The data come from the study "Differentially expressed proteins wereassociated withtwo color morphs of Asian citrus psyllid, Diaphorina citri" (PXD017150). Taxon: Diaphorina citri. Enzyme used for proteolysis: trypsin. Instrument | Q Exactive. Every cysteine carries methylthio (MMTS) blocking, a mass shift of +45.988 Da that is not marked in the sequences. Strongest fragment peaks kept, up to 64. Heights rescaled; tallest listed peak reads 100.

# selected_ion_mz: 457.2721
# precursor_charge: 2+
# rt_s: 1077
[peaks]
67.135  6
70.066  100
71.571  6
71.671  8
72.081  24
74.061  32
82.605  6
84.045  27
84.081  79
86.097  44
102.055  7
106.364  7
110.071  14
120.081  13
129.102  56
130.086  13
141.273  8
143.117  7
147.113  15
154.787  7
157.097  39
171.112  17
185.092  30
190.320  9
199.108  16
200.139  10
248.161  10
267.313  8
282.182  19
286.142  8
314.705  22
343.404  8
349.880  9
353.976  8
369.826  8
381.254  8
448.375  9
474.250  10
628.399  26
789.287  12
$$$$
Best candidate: SPTPALVTK, probability 0.95
PTMs: none
Monoisotopic mass: 912.5280 Da
Intensity explained: 72%
Source protein: PDZ and LIM domain protein Zasp-like (LOC103515161, A0A3Q0J5H7)
Protein's organism: Diaphorina citri
Precursor neutral mass: 912.530 Da
Explained peaks: 147.113 y1+ +K; 248.161 y2+ +T; 628.399 y6+; 314.705 y6++; 185.092 b2+ +SP; 286.142 b3+ +T; 129.102 y1-H2O+; 130.086 y1-NH3+; 157.097 a2+; 171.112 PT-CO internal; 199.108 PT internal; 282.182 PAL internal; 70.066 immonium P; 72.081 immonium V; 74.061 immonium T; 84.081 immonium K-NH3; 86.097 immonium L/I